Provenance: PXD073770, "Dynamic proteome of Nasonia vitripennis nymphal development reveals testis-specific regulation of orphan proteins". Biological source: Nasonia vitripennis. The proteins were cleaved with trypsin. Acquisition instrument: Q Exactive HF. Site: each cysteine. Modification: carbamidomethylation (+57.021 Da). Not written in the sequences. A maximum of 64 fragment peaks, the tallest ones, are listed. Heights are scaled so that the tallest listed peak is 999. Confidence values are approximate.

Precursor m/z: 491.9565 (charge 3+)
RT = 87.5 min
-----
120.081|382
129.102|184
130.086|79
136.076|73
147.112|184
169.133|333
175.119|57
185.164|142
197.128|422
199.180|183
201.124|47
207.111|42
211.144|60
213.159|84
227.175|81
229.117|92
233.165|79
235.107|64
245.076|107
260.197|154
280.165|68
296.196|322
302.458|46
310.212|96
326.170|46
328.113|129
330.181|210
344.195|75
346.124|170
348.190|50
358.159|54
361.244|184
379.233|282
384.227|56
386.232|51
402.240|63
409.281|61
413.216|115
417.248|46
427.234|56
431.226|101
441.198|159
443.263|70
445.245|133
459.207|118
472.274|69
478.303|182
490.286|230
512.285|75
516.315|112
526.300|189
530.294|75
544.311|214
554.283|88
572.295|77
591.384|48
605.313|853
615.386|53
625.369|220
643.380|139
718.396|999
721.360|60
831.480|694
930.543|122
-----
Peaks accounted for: {"120.081": "immonium F", "129.102": "y1-H2O", "130.086": "y1-NH3", "147.112": "y1", "169.133": "int(PV-CO)", "185.164": "int(VL-CO)", "197.128": "int(PV)", "199.180": "int(LL-CO)", "201.124": "int(SL)", "207.111": "a2", "211.144": "int(LP)", "213.159": "int(VL)", "227.175": "int(LL)", "229.117": "int(LD)", "235.107": "b2", "245.076": "int(DE)", "260.197": "y2", "296.196": "int(PVV)", "310.212": "int(LPV)", "328.113": "int(DET-H2O)", "330.181": "b3-H2O", "346.124": "int(DET)", "348.190": "b3", "358.159": "int(LDE)", "361.244": "y3", "409.281": "int(LPVV)", "417.248": "a4", "427.234": "b4-H2O", "445.245": "b4", "459.207": "int(LDET)", "472.274": "y4-H2O", "490.286": "y4", "516.315": "a5", "526.300": "b5-H2O", "544.311": "b5", "605.313": "y5", "615.386": "a6", "625.369": "b6-H2O", "643.380": "b6", "718.396": "y6", "831.480": "y7", "930.543": "y8"}
Best hit: FSLPVVLLDETLK
Est. probability: 99%
Competing matches: -
Modifications: none
Chemical formula: C70H116N14O20
Theoretical neutral mass: 1472.8490 Da
Precursor mass error: -0.9 ppm
Bond coverage: 11 of 12
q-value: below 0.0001
Neutral mass: 1472.848 Da
Order taken from the database: F1-S2